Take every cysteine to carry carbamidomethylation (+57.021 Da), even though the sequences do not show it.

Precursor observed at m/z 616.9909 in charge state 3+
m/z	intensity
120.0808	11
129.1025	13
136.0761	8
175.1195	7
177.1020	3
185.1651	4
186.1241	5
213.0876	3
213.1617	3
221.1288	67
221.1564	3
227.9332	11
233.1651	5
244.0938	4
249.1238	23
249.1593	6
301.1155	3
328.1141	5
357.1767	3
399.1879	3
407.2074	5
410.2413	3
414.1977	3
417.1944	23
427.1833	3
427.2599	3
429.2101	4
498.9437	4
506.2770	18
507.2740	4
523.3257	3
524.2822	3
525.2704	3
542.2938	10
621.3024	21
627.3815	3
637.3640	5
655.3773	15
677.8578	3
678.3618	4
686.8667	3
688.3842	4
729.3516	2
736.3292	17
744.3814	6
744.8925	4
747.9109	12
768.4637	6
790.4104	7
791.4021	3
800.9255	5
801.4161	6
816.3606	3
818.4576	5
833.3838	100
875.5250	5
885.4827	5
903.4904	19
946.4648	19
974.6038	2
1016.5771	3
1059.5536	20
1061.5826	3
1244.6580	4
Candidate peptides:
* TFIDQGKLIPDDVMTR, 0.99
Chemical formula: C81H133N21O26S
Calculated mass: 1847.9451 Da
Error: +3.1 ppm
Share of listed intensity explained: 72%
Observed mass: 1847.951 Da
Marked peaks:
* 175.1195 = y1
* 407.2074 = y3
* 506.2770 = y4
* 621.3024 = y5
* 736.3292 = y6
* 833.3838 = y7
* 417.1944 = y7++
* 946.4648 = y8
* 1059.5536 = y9
* 1244.6580 = y11
* 686.8667 = y12++
* 744.3814 = y13++
* 800.9255 = y14++
* 249.1238 = b2
* 790.4104 = b7
* 903.4904 = b8
* 1016.5771 = b9
* 816.3606 = y7-NH3
* 677.8578 = y12-H2O++
* 885.4827 = b8-H2O
* 221.1288 = a2
* 186.1241 = int GK
* 213.0876 = int PD
* 244.0938 = int DQ
* 301.1155 = int DQG
* 328.1141 = int PDD
* 357.1767 = int IDQ
* 414.1977 = int IDQG
* 427.1833 = int PDDV
* 429.2101 = int DQGK
* 120.0808 = imm F
* 678.3618 = y12-H2O++ isotope

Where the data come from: The study's record names Mus musculus and Heterocephalus glaber. Experimental condition: extract: in-gel tryptic digest. The proteins were cleaved with trypsin. Mass spectrometer Orbitrap Exploris 480, fragmentation HCD.